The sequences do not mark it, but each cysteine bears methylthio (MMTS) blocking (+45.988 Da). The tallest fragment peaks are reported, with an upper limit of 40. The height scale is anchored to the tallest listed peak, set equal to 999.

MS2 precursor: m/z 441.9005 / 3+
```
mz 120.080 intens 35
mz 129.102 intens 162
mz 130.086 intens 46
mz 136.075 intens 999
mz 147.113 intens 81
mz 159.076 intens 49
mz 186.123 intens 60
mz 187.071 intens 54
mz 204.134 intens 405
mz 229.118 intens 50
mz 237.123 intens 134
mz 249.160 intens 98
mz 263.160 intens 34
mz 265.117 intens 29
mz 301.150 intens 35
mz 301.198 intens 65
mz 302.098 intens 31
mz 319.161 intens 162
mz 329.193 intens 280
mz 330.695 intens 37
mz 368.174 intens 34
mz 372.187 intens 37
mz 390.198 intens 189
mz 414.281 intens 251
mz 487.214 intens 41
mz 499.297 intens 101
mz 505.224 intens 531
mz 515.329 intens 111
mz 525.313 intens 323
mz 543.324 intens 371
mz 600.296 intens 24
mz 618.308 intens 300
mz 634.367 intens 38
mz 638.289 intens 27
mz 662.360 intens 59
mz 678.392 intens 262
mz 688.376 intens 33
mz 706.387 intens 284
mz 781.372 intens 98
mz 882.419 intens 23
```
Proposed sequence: RTAITYIDADGK
Confidence in the match: 0.99
Calculated mass: 1322.6830 Da; Share of listed intensity explained: 89%; Bonds covered: 9 of 11; Organism: Marchantia polymorpha; Measured neutral mass: 1322.680 Da; Order not fixed by the main ion series: R1-A3
Fragment assignments: 129.102 [y1-H2O], 130.086 [y1-NH3], 136.075 [immonium Y], 147.113 [y1], 159.076 [internal DA-CO], 186.123 [y2-H2O], 187.071 [internal DA], 204.134 [y2], 229.118 [internal ID], 237.123 [internal TY-CO], 263.160 [b5-H2O++], 265.117 [internal TY], 301.150 [y3-H2O], 301.198 [a3], 302.098 [internal DAD], 319.161 [y3], 329.193 [b3], 372.187 [y4-H2O], 390.198 [y4], 487.214 [y5-H2O], 505.224 [y5], 515.329 [a5], 525.313 [b5-H2O], 543.324 [b5], 600.296 [y6-H2O], 618.308 [y6], 678.392 [a6], 688.376 [b6-H2O], 706.387 [b6], 781.372 [y7], 882.419 [y8]

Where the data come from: The sample is from Marchantia polymorpha. Enzyme: trypsin. The measurements used Orbitrap Exploris 480 as the mass spectrometer and HCD for fragmentation.